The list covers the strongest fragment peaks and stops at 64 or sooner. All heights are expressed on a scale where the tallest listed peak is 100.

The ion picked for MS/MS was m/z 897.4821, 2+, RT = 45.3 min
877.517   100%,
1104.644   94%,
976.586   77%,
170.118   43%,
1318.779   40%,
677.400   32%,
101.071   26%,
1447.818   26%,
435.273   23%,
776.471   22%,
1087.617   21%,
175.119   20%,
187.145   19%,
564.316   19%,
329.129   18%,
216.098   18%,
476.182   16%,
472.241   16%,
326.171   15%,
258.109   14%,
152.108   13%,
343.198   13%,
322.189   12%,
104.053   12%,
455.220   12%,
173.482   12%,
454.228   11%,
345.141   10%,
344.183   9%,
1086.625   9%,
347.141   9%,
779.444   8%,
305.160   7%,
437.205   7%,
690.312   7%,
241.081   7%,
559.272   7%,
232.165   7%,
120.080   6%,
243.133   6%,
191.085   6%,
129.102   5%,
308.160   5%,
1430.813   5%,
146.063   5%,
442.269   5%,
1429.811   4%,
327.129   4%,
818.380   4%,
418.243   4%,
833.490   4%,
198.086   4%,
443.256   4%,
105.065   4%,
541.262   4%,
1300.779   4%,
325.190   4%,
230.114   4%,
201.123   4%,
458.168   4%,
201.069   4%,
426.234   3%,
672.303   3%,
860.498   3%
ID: MSQEK(hib)QVTVLELFR
Confidence: 90%
Mods: hydroxyisobutyrylation on K5; Formula: C79H132N20O25S; Calculated mass: 1792.9393 Da; Intensity explained: 83%; Source protein: Solute carrier family 2, facilitated glucose transporter member 3 (Slc2a3, P32037); Protein positions: 249-262; Taxon: Mus musculus; Precursor neutral mass: 1792.950 Da
Peak annotations:
- 175.119: y1
- 322.189: y2
- 435.273: y3
- 564.316: y4
- 677.400: y5
- 776.471: y6
- 877.517: y7
- 976.586: y8
- 1104.644: y9
- 1318.779: y10
- 1447.818: y11
- 347.141: b3
- 476.182: b4
- 690.312: b5
- 818.380: b6
- 305.160: y2-NH3
- 418.243: y3-NH3
- 860.498: y7-NH3
- 1086.625: y9-H2O
- 1087.617: y9-NH3
- 1429.811: y11-H2O
- 779.444: y12-H2O 2+
- 201.069: b2-H2O
- 329.129: b3-H2O
- 458.168: b4-H2O
- 672.303: b5-H2O
- 191.085: a2
- 198.086: SQ-H2O internal
- 201.123: VT internal
- 216.098: SQ internal
- 230.114: QE-CO internal
- 243.133: LE internal
- 258.109: QE internal
- 326.171: EK(hib)-H2O internal
- 327.129: SQE-H2O internal
- 343.198: K(hib)Q internal
- 344.183: EK(hib) internal
- 345.141: SQE internal
- 442.269: K(hib)QV internal
- 454.228: QEK(hib)-H2O internal
- 472.241: QEK(hib) internal
- 559.272: SQEK(hib) internal
- 101.071: imm Q
- 104.053: imm M
- 120.080: imm F
- 1430.813: y11-H2O isotope

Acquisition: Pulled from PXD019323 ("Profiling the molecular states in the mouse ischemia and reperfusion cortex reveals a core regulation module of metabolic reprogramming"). The sample originates from Mus musculus. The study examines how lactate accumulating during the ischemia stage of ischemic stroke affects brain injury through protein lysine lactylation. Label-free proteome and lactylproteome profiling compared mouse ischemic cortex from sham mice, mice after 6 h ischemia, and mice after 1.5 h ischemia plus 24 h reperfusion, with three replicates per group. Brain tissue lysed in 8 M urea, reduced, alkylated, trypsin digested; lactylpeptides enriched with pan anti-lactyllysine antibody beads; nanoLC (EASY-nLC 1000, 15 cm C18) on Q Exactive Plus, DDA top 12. Proteins were proteolysed with trypsin. Which instrument and fragmentation? Q Exactive Plus and HCD.